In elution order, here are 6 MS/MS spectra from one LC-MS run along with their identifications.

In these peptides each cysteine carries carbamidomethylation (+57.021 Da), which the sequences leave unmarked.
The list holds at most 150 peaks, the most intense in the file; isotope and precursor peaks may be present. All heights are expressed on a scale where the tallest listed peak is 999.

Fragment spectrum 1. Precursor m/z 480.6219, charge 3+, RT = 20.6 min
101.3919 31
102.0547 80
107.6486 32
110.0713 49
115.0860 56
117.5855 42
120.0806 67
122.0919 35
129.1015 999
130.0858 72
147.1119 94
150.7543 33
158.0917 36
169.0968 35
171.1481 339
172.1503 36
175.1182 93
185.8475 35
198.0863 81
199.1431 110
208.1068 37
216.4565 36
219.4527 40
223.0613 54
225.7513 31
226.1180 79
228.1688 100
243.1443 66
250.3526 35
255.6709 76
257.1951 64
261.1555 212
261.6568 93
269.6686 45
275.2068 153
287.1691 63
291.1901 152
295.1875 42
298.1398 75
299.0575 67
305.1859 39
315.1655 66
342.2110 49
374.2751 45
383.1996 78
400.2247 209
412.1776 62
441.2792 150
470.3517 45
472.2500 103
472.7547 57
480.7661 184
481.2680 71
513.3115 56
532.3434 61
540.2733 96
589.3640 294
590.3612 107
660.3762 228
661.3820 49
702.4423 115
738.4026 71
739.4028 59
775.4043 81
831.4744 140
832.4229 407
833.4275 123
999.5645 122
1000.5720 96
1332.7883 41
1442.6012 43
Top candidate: VVKNPAEIGSAVKK
ID confidence: near certain
Cleavages seen: 10 of 13
Residues whose order the peaks leave open: K3-N4, S10-A11
Matched peaks:
129.10,y1-H2O
171.15,a2
589.36,y6
261.16,b5-NH3^2+
275.21,y2
441.28,b4
831.47,y8
999.56,y10
702.44,y7
199.14,b2
1000.57,y10 M+1
147.11,y1
261.66,b5-NH3^2+ M+1
102.05,immonium E
298.14,int(PAE)
130.09,y1-NH3
738.40,b7
315.17,int(GSAV)
257.20,y2-H2O
412.18,int(NPAE)
532.34,y5
739.40,b7 M+1
342.21,int(VKN)
374.28,y3
269.67,b5^2+
295.19,y6^2+
305.19,b6^2+
172.15,a2 M+1
Likely co-fragmented peptide: KGDFLPQR, 2+, precursor 480.76. Ions: y1 175.12, y3 400.22, y4 513.31, y5 660.38, y6 775.40, y7 832.42

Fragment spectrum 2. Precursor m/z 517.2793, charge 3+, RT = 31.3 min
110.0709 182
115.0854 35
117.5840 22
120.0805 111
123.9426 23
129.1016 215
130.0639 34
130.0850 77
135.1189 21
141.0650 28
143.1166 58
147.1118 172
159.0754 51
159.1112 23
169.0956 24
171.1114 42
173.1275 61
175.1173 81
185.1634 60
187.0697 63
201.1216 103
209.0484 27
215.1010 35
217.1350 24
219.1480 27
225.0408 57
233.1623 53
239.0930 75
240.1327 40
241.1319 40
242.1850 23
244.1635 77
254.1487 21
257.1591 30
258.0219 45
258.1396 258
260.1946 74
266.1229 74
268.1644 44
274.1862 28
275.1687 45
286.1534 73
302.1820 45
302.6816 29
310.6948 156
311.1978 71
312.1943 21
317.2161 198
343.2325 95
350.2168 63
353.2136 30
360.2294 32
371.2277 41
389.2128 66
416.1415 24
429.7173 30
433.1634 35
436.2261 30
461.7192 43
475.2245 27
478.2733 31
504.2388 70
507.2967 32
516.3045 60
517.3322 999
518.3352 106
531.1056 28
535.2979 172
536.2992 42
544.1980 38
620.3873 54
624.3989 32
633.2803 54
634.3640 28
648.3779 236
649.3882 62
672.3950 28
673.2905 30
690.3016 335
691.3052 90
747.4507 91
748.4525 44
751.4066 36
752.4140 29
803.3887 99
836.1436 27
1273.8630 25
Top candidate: LVHQGIVLGEDNQK
ID confidence: near certain
Cleavages seen: 11 of 13
Residues whose order the peaks leave open: L1-H3
Matched peaks:
690.30,y6
258.14,y2-NH3
648.38,b6
129.10,y1-H2O
110.07,immonium H
535.30,b5
147.11,y1
803.39,y7
747.45,b7
691.31,y6 M+1
130.09,y1-NH3
504.24,y4
389.21,y3
350.22,b3
185.16,a2
620.39,a6
633.28,y5
275.17,y2
748.45,b7 M+1
536.30,b5 M+1
478.27,b4
257.16,y2-H2O
436.23,int(HQGI)
416.14,int(GEDN)

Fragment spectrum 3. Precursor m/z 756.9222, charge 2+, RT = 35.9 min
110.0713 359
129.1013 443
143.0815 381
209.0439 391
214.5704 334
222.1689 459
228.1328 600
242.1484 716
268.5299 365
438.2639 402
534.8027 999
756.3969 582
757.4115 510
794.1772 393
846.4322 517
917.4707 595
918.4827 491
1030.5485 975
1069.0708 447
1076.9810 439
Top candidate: AAVQLLAQTEGAGRK
ID confidence: very likely
Cleavages seen: 5 of 14
Residues whose order the peaks leave open: Q4-L5, Q8-K15
Matched peaks:
1030.55,y10
242.15,b3
917.47,y9
846.43,y8
129.10,y1-H2O
143.08,b2

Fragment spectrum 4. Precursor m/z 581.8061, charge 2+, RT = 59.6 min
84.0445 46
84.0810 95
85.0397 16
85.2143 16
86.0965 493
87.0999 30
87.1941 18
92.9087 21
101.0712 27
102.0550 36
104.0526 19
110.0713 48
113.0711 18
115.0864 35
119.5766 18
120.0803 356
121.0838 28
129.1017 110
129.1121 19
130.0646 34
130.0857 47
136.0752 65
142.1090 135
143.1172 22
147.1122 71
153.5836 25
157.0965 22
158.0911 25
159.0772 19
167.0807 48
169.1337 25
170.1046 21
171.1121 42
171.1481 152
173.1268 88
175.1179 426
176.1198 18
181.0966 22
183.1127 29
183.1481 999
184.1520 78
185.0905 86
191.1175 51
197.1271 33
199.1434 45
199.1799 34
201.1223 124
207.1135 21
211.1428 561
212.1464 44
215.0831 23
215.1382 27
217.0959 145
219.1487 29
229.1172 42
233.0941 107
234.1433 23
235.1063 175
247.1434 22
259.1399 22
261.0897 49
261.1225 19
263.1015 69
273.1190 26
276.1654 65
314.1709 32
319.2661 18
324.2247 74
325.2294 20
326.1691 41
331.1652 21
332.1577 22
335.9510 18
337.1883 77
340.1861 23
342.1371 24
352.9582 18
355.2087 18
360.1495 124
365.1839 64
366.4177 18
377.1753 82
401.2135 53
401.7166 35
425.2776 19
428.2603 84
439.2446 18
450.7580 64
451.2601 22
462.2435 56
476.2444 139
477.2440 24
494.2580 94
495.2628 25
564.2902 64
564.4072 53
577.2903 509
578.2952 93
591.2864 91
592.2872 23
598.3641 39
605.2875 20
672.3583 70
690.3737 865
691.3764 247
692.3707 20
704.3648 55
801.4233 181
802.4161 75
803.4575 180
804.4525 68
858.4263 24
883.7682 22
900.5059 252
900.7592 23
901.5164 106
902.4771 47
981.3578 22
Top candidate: FDPILTVSDR
ID confidence: near certain
Cleavages seen: 7 of 9
Residues whose order the peaks leave open: F1-D2, S8-D9
Matched peaks:
183.15,int(PI-CO)
690.37,y6
211.14,int(PI)
577.29,y5
86.10,immonium L/I
175.12,y1
120.08,immonium F
900.51,y8
691.38,y6 M+1
803.46,y7
235.11,a2
476.24,y4
360.15,b3
201.12,int(TV)
901.52,y8 M+1
578.30,y5 M+1
173.13,int(TV-CO)
377.18,y3
184.15,int(PI-CO) M+1
324.22,int(PIL)
672.36,y6-H2O
263.10,b2
450.76,y8^2+
212.15,int(PI) M+1
326.17,int(DPI)
197.13,int(LT-H2O)
87.10,immonium L/I M+1
183.11,int(TV-H2O)
121.08,immonium F M+1
215.14,int(LT)
273.12,y2-NH3
158.09,y1-NH3
477.24,y4 M+1
451.26,y8^2+ M+1
332.16,a3
325.23,int(PIL) M+1
129.11,immonium R
176.12,y1 M+1

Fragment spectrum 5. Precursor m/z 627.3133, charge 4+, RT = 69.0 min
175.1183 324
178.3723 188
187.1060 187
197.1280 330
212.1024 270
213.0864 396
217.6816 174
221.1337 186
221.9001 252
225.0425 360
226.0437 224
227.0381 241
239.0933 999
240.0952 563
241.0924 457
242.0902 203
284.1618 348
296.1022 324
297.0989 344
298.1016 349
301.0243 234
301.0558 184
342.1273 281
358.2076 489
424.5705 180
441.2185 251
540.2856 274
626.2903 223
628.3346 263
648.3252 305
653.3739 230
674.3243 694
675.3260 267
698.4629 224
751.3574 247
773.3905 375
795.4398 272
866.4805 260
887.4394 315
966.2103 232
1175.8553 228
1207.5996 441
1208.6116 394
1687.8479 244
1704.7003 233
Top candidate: ASRFPDVNEPVSPDEAAALVHER
ID confidence: very likely
Cleavages seen: 10 of 22
Residues whose order the peaks leave open: A1-D6, E9-S12, P13-E15, H21-E22
Matched peaks:
674.32,b6
1207.60,y11
1208.61,y11 M+1
773.39,b7
284.16,int(PVS)
175.12,y1
887.44,b8
342.13,int(PDE)
540.29,y4
795.44,y7
675.33,b6 M+1
866.48,y8
441.22,y3
653.37,y5

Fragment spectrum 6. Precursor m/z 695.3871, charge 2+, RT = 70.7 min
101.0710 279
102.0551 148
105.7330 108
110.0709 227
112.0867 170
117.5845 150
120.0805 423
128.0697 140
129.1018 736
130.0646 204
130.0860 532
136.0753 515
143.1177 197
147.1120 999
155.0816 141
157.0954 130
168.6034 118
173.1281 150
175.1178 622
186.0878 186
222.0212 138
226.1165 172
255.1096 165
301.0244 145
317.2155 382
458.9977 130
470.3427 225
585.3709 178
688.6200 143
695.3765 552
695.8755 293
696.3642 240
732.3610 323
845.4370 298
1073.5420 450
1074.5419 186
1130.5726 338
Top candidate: RALDEFIIDGIK
ID confidence: very likely
Cleavages seen: 5 of 11
Residues whose order the peaks leave open: R1-F6, I8-D9
Matched peaks:
147.11,y1
129.10,y1-H2O
130.09,y1-NH3
1073.54,b9
120.08,immonium F
317.22,y3
1130.57,b10
732.36,b6
845.44,b7
1074.54,b9 M+1
112.09,immonium R-NH3
102.06,immonium E

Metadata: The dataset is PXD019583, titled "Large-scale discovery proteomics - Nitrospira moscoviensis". Derived from Nitrospira moscoviensis. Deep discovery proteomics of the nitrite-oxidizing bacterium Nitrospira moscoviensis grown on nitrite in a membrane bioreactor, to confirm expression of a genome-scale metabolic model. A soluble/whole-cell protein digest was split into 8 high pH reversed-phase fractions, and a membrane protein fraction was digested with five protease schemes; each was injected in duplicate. Sample details: run type: fraction series; strain: M-1; genome: NZ_CP011801.1; material: cells; medium: NOB mineral salts medium with nitrite; setting: membrane bioreactor, steady state; extract: soluble protein fraction, high pH reversed-phase fractionated; fraction: high pH fraction 4. Cleaved with trypsin. Instrument used: Q Exactive.